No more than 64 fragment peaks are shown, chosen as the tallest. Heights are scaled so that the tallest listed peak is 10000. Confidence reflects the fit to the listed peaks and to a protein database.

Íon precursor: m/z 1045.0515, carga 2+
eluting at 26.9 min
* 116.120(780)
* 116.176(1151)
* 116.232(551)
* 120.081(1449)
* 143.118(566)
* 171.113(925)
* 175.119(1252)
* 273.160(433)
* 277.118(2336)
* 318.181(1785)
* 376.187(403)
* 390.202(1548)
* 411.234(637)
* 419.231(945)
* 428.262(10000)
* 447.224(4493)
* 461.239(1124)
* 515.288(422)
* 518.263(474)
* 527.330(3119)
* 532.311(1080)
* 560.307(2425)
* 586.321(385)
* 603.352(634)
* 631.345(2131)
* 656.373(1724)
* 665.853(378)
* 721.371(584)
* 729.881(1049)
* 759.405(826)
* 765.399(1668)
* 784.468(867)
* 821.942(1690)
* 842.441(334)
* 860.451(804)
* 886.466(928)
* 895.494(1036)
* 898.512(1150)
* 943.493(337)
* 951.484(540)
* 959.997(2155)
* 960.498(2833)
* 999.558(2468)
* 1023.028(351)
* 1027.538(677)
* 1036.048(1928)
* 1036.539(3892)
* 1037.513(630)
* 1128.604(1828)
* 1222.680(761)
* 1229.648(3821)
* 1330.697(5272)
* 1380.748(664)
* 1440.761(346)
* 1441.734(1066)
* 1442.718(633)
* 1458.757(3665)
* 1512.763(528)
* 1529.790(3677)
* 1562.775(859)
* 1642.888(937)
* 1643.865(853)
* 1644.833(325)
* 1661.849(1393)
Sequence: AVFELAQTTETNKEVPGVR
Probability: 0.99
Next best: nothing close
PTMs: none
Formula: C91H149N25O31
Error: +1.6 ppm
Cleavages seen: 15 of 18
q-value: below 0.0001
Protein match: DUF4340 domain-containing protein (Amuc_0006, B2UL64)
Location: 335-353
Taxon: Akkermansia muciniphila
Precursor neutral mass: 2088.088 Da
Identified fragments: 120.08 is immonium F | 143.12 is a2 | 171.11 is b2 | 175.12 is y1 | 277.12 is FE internal | 318.18 is b3 | 376.19 is VFE internal | 390.20 is FEL internal | 411.23 is y4-NH3 | 419.23 is a4 | 428.26 is y4 | 447.22 is b4 | 461.24 is FELA internal | 527.33 is y5 | 532.31 is a5 | 560.31 is b5 | 603.35 is a6 | 631.35 is b6 | 656.37 is y6 | 665.85 is y12++ | 721.37 is y13-NH3++ | 729.88 is y13++ | 759.41 is b7 | 765.40 is y14++ | 784.47 is y7 | 821.94 is y15++ | 842.44 is b8-H2O | 860.45 is b8 | 886.47 is y16++ | 898.51 is y8 | 943.49 is b9-H2O | 951.48 is y17-NH3++ | 960.00 is y17++ | 960.50 is y17++ M+1 | 999.56 is y9 | 1036.05 is p-H2O++ | 1036.54 is p-NH3++ | 1128.60 is y10 | 1229.65 is y11 | 1330.70 is y12 | 1441.73 is y13-NH3 | 1458.76 is y13 | 1512.76 is y14-NH3 | 1529.79 is y14 | 1562.78 is b14 | 1642.89 is y15 | 1661.85 is b15

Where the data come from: The sample originates from Akkermansia muciniphila ATCC BAA-835. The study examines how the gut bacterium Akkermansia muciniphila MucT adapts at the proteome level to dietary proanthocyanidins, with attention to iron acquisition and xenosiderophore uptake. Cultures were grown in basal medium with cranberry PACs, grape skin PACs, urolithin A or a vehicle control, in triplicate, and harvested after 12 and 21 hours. Sample conditions: strain: MucT (ATCC BAA-835); material: cells; medium: basal medium; treatment: vehicle control; time: 21 h. Enzyme: trypsin. The mass spectrometer used was Orbitrap Exploris 480, with HCD as the fragmentation method.